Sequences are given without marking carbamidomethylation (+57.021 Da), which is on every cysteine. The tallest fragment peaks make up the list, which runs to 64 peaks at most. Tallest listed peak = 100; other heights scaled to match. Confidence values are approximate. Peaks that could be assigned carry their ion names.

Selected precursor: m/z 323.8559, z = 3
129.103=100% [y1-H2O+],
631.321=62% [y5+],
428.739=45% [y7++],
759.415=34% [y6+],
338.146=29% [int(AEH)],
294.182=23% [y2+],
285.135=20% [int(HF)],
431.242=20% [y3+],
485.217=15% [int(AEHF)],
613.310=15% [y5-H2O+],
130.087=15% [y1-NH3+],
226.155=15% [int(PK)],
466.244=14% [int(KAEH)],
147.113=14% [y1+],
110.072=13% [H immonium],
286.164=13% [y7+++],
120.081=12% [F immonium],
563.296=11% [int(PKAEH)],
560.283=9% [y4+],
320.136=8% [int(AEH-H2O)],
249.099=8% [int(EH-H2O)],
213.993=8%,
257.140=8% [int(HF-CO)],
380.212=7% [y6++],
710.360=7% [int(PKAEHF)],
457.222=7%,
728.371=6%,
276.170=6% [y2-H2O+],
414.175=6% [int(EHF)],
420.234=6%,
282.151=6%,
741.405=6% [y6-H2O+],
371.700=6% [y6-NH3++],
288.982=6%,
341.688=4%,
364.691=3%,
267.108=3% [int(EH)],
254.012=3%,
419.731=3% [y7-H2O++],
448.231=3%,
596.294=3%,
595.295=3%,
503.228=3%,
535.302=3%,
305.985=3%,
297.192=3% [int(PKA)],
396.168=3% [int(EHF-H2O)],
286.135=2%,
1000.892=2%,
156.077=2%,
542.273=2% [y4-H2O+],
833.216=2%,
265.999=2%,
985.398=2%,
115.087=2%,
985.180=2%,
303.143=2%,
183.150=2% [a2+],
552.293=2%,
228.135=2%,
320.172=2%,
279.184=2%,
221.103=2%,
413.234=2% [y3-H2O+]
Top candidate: LPKAEHFK
Reliability: very high
Mods: none; Chemical formula: C46H72N12O11; Precursor mass error: +1.6 ppm; Share of listed intensity explained: 86%; Cleavages seen: 7 of 7; Protein's organism: Homo sapiens; Measured neutral mass: 968.546 Da; Order taken from the database: none

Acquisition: Sample organism: Homo sapiens. Spectra were acquired by HCD fragmentation.